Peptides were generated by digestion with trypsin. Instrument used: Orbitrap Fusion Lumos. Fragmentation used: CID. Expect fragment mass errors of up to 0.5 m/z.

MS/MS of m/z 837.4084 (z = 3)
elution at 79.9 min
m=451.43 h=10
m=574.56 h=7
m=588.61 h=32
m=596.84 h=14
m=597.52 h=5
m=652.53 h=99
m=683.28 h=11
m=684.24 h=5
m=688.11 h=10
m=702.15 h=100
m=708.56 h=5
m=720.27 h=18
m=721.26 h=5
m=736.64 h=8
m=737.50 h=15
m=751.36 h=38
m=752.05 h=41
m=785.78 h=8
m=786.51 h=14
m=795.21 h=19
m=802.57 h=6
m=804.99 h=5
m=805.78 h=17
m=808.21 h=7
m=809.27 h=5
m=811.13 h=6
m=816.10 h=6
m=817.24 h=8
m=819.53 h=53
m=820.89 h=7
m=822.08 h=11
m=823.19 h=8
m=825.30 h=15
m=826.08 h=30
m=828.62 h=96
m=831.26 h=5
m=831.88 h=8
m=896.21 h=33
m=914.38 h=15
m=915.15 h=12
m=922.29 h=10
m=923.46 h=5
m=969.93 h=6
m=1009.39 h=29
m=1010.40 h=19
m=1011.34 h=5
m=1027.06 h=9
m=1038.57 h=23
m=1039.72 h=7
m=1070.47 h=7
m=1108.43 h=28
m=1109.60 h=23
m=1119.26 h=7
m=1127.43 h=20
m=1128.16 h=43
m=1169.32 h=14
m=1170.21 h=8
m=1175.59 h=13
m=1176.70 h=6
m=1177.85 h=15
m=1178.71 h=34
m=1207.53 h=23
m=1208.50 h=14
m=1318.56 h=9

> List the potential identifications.
[+304.2071]-GILGYTEHQVVSSDFNSDTH
Confidence: very strong, 99%
Lower-ranked matches: none found

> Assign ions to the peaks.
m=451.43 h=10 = ?
m=574.56 h=7 = ?
m=588.61 h=32 = b8^2
m=596.84 h=14 = ?
m=597.52 h=5 = ?
m=652.53 h=99 = b9^2
m=683.28 h=11 = ?
m=684.24 h=5 = ?
m=688.11 h=10 = ?
m=702.15 h=100 = b10^2
m=708.56 h=5 = ?
m=720.27 h=18 = y6
m=721.26 h=5 = y6+i
m=736.64 h=8 = ?
m=737.50 h=15 = ?
m=751.36 h=38 = b11^2
m=752.05 h=41 = ?
m=785.78 h=8 = ?
m=786.51 h=14 = ?
m=795.21 h=19 = b12^2
m=802.57 h=6 = ?
m=804.99 h=5 = ?
m=805.78 h=17 = ?
m=808.21 h=7 = ?
m=809.27 h=5 = ?
m=811.13 h=6 = ?
m=816.10 h=6 = ?
m=817.24 h=8 = y7-H2O
m=819.53 h=53 = ?
m=820.89 h=7 = ?
m=822.08 h=11 = ?
m=823.19 h=8 = ?
m=825.30 h=15 = ?
m=826.08 h=30 = ?
m=828.62 h=96 = ?
m=831.26 h=5 = ?
m=831.88 h=8 = ?
m=896.21 h=33 = b14^2
m=914.38 h=15 = ?
m=915.15 h=12 = ?
m=922.29 h=10 = y8
m=923.46 h=5 = y8+i
m=969.93 h=6 = ?
m=1009.39 h=29 = y9
m=1010.40 h=19 = y9+i
m=1011.34 h=5 = ?
m=1027.06 h=9 = ?
m=1038.57 h=23 = b7
m=1039.72 h=7 = b7+i
m=1070.47 h=7 = ?
m=1108.43 h=28 = y10
m=1109.60 h=23 = y10+i
m=1119.26 h=7 = ?
m=1127.43 h=20 = b18^2
m=1128.16 h=43 = ?
m=1169.32 h=14 = ?
m=1170.21 h=8 = ?
m=1175.59 h=13 = b8
m=1176.70 h=6 = b8+i
m=1177.85 h=15 = ?
m=1178.71 h=34 = ?
m=1207.53 h=23 = y11
m=1208.50 h=14 = y11+i
m=1318.56 h=9 = y12-NH3

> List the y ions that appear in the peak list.
y6, y8, y9, y10 and y11.

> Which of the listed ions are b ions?
b7, b8, b9, b10, b11, b12, b14 and b18.

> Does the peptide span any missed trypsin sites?
No.